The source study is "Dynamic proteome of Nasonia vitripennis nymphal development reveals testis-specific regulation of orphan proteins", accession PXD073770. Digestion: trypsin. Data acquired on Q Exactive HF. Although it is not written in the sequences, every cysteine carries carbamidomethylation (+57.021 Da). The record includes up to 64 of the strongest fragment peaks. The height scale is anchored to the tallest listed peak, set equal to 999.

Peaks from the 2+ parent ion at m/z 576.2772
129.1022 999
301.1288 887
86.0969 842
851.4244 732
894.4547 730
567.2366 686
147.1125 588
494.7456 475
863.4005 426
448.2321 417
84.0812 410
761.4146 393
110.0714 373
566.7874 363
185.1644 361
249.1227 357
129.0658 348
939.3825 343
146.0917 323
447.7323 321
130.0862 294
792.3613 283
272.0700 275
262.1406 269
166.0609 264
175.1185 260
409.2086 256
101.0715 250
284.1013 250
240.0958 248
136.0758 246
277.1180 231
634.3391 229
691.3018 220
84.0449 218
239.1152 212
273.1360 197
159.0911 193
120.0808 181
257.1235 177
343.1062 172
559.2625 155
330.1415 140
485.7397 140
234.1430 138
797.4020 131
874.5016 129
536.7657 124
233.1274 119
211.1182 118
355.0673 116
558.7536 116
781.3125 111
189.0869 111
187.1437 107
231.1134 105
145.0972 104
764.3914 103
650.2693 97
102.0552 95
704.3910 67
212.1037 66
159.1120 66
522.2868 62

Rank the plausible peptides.
* YHSNQIFDK | 0.99

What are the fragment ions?
imm. Q-NH3: 84.04
imm. K-NH3: 84.08
imm. L/I: 86.10
imm. Q: 101.07
imm. H: 110.07
imm. F: 120.08
y1-H2O: 129.10
y1-NH3: 130.09
imm. Y: 136.08
y1: 147.11
y2: 262.14
a2: 273.14
b2: 301.13
int SNQ: 330.14
y3: 409.21
y8-H2O 2+: 485.74
y8 2+: 494.75
y4: 522.29
y6: 764.39
y7: 851.42

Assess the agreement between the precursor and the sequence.
Calculation gives m/z 576.2776, hence an error of -0.8 ppm.

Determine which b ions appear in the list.
b2.

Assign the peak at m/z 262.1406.
m/z 262.1406 corresponds to y2, i.e. the last 2 residues (DK), charge 1+.

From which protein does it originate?
Uncharacterized protein (A0A7M7IUA6), residues 434 to 442.